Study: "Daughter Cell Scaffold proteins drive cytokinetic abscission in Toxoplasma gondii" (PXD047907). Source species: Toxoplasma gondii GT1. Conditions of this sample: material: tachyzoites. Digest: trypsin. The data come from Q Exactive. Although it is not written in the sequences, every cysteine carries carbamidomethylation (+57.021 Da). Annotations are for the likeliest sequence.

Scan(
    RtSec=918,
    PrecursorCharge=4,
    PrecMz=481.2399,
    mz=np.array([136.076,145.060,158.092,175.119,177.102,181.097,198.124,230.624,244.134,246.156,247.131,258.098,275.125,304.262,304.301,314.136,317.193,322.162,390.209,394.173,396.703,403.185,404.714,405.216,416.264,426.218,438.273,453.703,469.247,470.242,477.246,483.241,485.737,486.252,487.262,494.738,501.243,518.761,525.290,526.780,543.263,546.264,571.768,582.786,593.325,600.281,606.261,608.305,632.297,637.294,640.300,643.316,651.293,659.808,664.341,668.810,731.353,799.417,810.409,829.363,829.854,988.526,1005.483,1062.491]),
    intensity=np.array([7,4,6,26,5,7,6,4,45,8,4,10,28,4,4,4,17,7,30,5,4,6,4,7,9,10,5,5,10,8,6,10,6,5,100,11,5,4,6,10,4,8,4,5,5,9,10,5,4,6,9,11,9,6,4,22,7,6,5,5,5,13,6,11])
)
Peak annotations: internal-GS = 145.060 | y1-NH3 = 158.092 | y1 = 175.119 | y4++ = 244.134 | a2 = 247.131 | b2 = 275.125 | b3-H2O = 314.136 | y3 = 390.209 | b4 = 403.185 | y4-H2O = 469.247 | b10++ = 483.241 | y4 = 487.262 | b11++ = 518.761 | b13++ = 582.786 | b14++ = 640.300 | b15-H2O++ = 659.808 | b15++ = 668.810 | b8 = 731.353
Best hit: HHGALGSAPHAGADGVPSQR
Probability: 0.99
Runners-up: n/a
PTMs: none; Molecular formula: C80H124N30O26; Bond coverage: 11 of 19; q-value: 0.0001; Protein match: Uncharacterized protein (TGGT1_250700, S7V0J5); Observed mass: 1920.930 Da